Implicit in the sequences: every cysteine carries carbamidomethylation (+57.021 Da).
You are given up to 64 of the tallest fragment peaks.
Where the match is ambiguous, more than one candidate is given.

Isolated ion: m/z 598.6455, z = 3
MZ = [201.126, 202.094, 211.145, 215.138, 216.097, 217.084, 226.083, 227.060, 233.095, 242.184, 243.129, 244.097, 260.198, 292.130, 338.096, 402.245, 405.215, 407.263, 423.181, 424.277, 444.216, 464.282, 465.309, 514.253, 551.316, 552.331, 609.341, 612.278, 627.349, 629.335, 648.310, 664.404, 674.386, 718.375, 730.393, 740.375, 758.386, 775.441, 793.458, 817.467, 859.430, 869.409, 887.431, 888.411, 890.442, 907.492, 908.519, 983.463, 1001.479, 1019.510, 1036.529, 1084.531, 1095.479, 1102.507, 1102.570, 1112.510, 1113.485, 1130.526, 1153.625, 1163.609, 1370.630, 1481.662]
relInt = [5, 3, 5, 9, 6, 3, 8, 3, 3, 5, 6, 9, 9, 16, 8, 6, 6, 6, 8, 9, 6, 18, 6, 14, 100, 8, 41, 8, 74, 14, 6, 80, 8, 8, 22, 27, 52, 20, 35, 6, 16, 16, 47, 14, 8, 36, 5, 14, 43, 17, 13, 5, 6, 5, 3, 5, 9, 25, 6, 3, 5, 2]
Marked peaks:
y2+ 260.198
y3+ 407.263
y4+ 464.282
y5+ 551.316
y6+ 664.404
y7+ 793.458
y8+ 907.492
y9+ 1036.529
b4+ 514.253
b5+ 627.349
b6+ 758.386
b7+ 887.431
b7++ 444.216
b8+ 1001.479
b9+ 1130.526
y7-H2O+ 775.441
y9-NH3+ 1019.510
b5-H2O+ 609.341
b6-H2O+ 740.375
b7-H2O+ 869.409
b8-H2O+ 983.463
b9-H2O+ 1112.510
b9-NH3+ 1113.485
b12-NH3+ 1370.630
a2+ 215.138
a6+ 730.393
a7+ 859.430
int(LS) 201.126
int(SGF) 292.130
int(LSGF) 405.215
ID: ELRDLMENELSGFLK
ID confidence: 99%
Formula: C78H128N20O26S
Explained intensity: 80%
Backbone bonds with an ion: 10 of 14
From protein: Protein S100 (S10A1, C1BH45)
Protein's organism: Oncorhynchus mykiss
Order not shown by the fragments: E1-D4, L14-K15

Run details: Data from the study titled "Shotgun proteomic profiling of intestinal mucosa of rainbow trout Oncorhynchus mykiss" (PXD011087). Source organism: Oncorhynchus mykiss. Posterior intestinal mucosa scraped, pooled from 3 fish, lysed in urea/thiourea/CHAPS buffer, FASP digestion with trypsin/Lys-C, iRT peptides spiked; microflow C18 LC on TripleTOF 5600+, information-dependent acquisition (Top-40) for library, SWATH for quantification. Experimental condition: material: posterior intestinal mucosa; treatment: Yersinia ruckeri biotype 1 (CSF007-82) bath exposure; time: 3 days post exposure; extract: FASP tryptic digest. The proteins underwent trypsin digestion. The experiment used TripleTOF 5600 as its mass spectrometer.